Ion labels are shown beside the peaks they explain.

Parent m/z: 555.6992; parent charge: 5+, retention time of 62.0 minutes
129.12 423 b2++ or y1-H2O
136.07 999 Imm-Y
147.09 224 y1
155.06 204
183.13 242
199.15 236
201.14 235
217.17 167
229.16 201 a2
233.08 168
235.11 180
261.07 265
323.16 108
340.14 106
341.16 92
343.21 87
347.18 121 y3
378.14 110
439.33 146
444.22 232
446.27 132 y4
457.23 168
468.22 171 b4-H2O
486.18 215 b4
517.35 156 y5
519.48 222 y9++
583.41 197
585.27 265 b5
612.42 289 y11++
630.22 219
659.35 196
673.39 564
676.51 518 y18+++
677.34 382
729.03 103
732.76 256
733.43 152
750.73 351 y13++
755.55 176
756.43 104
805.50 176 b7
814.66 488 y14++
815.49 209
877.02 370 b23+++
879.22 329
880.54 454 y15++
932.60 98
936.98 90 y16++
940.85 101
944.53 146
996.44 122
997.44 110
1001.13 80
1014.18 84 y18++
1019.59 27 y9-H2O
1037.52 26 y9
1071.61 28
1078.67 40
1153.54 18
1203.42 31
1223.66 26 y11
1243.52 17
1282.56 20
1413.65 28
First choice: KQQTVYGPLMEYIADNRIHAVSIK
Certainty: 0.99
Close rivals: none
Modifications: none; Mass error: +0.4 ppm; Share of listed intensity explained: 48%; Cleavages seen: 14 of 23; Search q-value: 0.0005; Measured neutral mass: 2773.460 Da; Stretches of unproven order: K1-T4, Y12-I13, A14-D15, N16-H19, S22-I23

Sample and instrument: Proteins were cut into peptides with trypsin. Instrument: Orbitrap Fusion; fragmentation: HCD. Fragment m/z values are accurate only to about 0.5.